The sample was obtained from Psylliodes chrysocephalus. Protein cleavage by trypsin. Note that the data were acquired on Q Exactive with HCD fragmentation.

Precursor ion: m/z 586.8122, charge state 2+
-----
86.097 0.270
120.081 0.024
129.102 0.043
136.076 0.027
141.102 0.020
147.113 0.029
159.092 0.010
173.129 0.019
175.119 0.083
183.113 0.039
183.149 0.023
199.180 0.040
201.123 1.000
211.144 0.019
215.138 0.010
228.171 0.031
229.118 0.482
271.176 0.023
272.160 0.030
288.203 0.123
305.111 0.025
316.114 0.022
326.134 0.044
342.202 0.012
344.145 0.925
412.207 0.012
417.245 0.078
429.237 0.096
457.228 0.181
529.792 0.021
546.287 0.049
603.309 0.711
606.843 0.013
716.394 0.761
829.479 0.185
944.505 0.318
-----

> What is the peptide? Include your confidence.
DLDIIGEELR (99%)

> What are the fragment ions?
86.10 immonium L/I
175.12 y1
201.12 a2
229.12 b2
271.18 y2-17
288.20 y2
316.11 internal GEE
326.13 b3-18
342.20 internal LDI
344.15 b3
417.25 y3
429.24 a4
457.23 b4
546.29 y4
603.31 y5
716.39 y6
829.48 y7
944.51 y8